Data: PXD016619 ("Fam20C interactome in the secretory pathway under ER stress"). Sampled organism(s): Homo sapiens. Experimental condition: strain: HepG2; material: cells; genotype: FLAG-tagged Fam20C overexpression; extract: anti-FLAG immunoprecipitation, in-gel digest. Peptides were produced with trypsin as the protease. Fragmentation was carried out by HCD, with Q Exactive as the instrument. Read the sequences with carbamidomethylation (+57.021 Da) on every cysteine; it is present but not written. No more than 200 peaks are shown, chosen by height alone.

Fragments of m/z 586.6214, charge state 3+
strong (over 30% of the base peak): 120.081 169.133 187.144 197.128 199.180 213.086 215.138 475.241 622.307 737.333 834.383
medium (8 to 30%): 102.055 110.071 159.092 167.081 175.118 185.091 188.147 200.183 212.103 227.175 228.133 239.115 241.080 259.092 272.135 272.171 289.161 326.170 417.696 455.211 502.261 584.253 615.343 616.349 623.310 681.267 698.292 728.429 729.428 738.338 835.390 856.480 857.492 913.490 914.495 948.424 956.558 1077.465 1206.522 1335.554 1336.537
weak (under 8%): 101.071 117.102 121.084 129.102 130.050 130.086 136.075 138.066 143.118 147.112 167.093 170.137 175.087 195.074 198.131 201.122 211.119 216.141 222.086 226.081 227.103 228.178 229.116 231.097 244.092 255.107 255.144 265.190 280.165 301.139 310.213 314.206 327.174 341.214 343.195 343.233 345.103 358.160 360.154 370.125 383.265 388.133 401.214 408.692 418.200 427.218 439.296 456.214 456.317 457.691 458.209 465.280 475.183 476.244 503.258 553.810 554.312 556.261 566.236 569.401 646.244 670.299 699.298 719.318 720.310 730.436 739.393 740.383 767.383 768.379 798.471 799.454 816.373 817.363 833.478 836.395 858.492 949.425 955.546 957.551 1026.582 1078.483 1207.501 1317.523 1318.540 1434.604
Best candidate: IIPVEEENPDFWNR
Est. probability: 0.99
Molecular formula: C80H116N20O25; Calculated mass: 1756.8420 Da; Mass error: +0.2 ppm; Measured neutral mass: 1756.842 Da; Cleavage: one end was not made by the enzyme; Residues the ladder does not order: none
Assignments:
ion	m/z
immonium E	102.055
immonium F	120.081
immonium F 13C	121.084
immonium W	159.092
int(PV-CO)	169.133
int(PV-CO) 13C	170.137
y1	175.118
int(PD-CO)	185.091
int(PV)	197.128
int(PV) 13C	198.131
a2	199.180
a2 13C	200.183
int(VE-CO)	201.122
int(NP)	212.103
int(PD)	213.086
int(EN-H2O)	226.081
b2	227.175
b2 13C	228.178
int(VE)	229.116
int(EE-CO)	231.097
int(EE-H2O)	241.080
int(EN)	244.092
int(EE)	259.092
y2-NH3	272.135
y2	289.161
int(IPV)	310.213
int(PVE)	326.170
int(PVE) 13C	327.174
int(VEE)	358.160
int(PDF)	360.154
int(EEE-H2O)	370.125
int(EEE)	388.133
y6-H2O 2+	408.692
y6 2+	417.696
y6 2+ 13C	418.200
int(PVEE)	455.211
int(PVEE) 13C	456.214
y3-NH3	458.209
y3	475.241
y3 13C	476.244
int(PVEEE)	584.253
y4	622.307
y4 13C	623.310
int(PVEEEN)	698.292
int(PVEEEN) 13C	699.298
y5-H2O	719.318
y5-NH3	720.310
y5	737.333
y5 13C	738.338
y6-H2O	816.373
y6-NH3	817.363
y6	834.383
y6 13C	835.390
y6 13C2	836.395
y7	948.424
y7 13C	949.425
y8	1077.465
y9	1206.522
y10-H2O	1317.523
y10-NH3	1318.540
y10	1335.554
y11	1434.604